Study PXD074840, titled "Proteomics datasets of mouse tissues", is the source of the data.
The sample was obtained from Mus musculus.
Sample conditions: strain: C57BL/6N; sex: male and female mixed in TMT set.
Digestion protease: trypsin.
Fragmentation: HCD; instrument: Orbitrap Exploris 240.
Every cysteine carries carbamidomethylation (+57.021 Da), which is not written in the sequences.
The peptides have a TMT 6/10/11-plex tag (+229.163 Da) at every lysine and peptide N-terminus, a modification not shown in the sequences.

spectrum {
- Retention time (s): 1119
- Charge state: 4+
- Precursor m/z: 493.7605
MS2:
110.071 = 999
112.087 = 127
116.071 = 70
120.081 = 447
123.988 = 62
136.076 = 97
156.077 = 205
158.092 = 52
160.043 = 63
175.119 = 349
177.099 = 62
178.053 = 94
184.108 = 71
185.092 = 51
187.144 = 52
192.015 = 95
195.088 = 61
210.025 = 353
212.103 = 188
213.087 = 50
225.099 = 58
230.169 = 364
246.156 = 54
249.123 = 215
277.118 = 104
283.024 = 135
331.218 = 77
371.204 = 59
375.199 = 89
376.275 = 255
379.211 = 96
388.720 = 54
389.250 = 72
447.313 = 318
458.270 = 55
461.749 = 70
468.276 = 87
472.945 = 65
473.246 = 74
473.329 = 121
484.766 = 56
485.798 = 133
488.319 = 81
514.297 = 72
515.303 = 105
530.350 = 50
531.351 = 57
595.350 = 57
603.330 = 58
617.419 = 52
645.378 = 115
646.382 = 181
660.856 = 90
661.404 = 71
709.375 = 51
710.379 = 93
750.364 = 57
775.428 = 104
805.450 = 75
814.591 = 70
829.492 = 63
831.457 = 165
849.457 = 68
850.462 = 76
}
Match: THVTHHPGSEGDVTLR [high]
Elemental formula: C81[13C]4H135N26[15N]O27
Precursor mass error: +0.2 ppm
Matched intensity: 29%
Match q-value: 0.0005
Source protein: H-2 class I histocompatibility antigen, Q10 alpha chain (H2-Q10, P01898)
Protein's organism: Mus musculus
Order not fixed by the main ion series: V3-H5, H6-D12, T14-L15
Fragment assignments: 110.071 = immonium H, 112.087 = immonium R-NH3, 158.092 = y1-NH3, 175.119 = y1, 230.169 = cleaved tag, 331.218 = b1, 389.250 = y3, 468.276 = b2, 488.319 = y4, 805.450 = b5